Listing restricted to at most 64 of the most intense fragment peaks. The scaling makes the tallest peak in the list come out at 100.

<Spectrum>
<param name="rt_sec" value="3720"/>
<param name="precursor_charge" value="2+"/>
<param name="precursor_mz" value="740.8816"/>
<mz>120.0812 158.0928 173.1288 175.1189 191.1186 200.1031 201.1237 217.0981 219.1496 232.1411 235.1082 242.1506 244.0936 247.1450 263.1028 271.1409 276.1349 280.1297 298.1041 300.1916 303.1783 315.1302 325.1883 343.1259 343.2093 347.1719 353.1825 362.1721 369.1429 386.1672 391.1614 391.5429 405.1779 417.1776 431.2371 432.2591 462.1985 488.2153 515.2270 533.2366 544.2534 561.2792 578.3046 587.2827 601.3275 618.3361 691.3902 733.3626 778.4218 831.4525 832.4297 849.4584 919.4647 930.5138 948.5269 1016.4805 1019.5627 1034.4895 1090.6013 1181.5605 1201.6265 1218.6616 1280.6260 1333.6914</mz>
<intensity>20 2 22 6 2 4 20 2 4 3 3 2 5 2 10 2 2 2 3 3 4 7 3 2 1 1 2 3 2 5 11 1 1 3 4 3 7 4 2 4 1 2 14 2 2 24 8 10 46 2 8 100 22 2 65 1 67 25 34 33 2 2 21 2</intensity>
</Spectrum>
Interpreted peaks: y1+ +R at 175.1189, y2+ +G at 232.1411, y3+ +A at 303.1783, y4+ +Q at 431.2371, y5+ +F at 578.3046, y6+ +I at 691.3902, y7+ +S at 778.4218, y8+ +A at 849.4584, y9+ +V at 948.5269, y10+ +A at 1019.5627, y11+ +A at 1090.6013, y12+ +Q at 1218.6616, y13+ +D at 1333.6914, b2+ +FD at 263.1028, b3+ +Q at 391.1614, b4+ +A at 462.1985, b5+ +A at 533.2366, y1-NH3+ at 158.0928, y5-NH3+ at 561.2792, y8-H2O+ at 831.4525, y8-NH3+ at 832.4297, y9-H2O+ at 930.5138, y12-NH3+ at 1201.6265, b5-H2O+ at 515.2270, a2+ at 235.1082, internal-QA at 200.1031, internal-AAV at 242.1506, internal-DQ at 244.0936, internal-QAA at 271.1409, internal-FQ at 276.1349, internal-DQA at 315.1302, internal-FQA at 347.1719, internal-DQAA at 386.1672, Imm-F at 120.0812
Matches: {"FDQAAVASIFQAGR": "99%"}
Mods: none
Molecular formula: C66H101N19O20
Calculated monoisotopic mass: 1479.7470 Da
Precursor mass error: +1.1 ppm
Backbone bonds with an ion: 13 of 13
Source protein: V-type ATP synthase subunit E (atpE, A0A0B7GQ60)
Location: 60-73
Neutral mass: 1479.749 Da
Probably mixed in: TVVFDSVDWSVAR/2 at m/z 740.88, with b2+ at 201.1237, b3+ at 300.1916, y4+ at 432.2591, y5+ at 618.3361, y6+ at 733.3626, y8+ at 919.4647, y9+ at 1034.4895, y10+ at 1181.5605, y11+ at 1280.6260

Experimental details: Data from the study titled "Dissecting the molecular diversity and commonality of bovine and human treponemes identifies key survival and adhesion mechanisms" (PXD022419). The proteins were cleaved with trypsin. Analysis was carried out on Q Exactive.